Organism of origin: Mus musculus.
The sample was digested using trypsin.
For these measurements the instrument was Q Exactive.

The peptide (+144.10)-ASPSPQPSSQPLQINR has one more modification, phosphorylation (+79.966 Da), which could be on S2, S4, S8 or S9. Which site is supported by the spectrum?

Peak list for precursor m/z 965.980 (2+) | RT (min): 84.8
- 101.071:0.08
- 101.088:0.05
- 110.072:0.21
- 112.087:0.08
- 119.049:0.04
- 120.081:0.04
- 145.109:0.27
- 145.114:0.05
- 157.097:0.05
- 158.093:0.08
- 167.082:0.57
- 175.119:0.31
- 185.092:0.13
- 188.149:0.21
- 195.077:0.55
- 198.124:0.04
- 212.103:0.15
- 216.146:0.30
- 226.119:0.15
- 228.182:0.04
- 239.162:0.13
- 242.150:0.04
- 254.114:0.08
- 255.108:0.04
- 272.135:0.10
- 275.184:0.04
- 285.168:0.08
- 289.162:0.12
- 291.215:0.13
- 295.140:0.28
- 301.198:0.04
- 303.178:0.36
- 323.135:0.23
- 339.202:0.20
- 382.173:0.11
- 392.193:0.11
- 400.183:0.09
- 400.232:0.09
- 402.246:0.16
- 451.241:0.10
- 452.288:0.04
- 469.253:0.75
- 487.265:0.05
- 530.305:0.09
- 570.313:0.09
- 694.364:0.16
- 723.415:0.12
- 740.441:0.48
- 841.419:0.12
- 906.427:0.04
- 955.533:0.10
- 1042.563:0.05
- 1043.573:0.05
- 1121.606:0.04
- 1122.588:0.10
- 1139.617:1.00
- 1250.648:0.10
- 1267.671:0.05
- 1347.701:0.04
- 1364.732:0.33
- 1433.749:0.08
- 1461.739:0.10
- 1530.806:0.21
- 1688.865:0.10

The fragment evidence, b2 at 303.178 and b3 at 400.232, agrees with S4 but not with S2. Placement on S4 fits y10^2 at 570.313, y10 at 1139.617 and y12 at 1364.732; placement on S8 does not. S4 accounts for y8 at 955.533, y10 at 1139.617 and y12 at 1364.732, which S9 cannot do. S4 bears the modification, and the peptide is (+144.10)-ASPS(+79.97)PQPSSQPLQINR.

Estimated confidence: very high
Fragment annotation:
101.07 immonium Q
112.09 immonium R-NH3
145.11 cleaved tag
157.10 int(SP-CO)
158.09 y1-NH3
167.08 int(SP-H2O)
175.12 y1
185.09 int(SP)
188.15 a1
198.12 int(PQ-CO)
216.15 b1
226.12 int(PQ)
242.15 int(LQ)
272.14 y2-NH3
275.18 a2
285.17 b2-H2O
289.16 y2
303.18 b2
339.20 int(QPL)
400.18 int(QPSS)
400.23 b3
402.25 y3
452.29 int(PLQI)
469.25 b4-H3PO4
530.31 y4
570.31 y10^2
694.36 b6-H3PO4
723.42 y6-NH3
740.44 y6
955.53 y8
1042.56 y9
1043.57 y9+i
1121.61 y10-H2O
1122.59 y10-NH3
1139.62 y10
1250.65 y11-NH3
1267.67 y11
1347.70 y12-NH3
1364.73 y12
1433.75 y13-H3PO4
1530.81 y14-H3PO4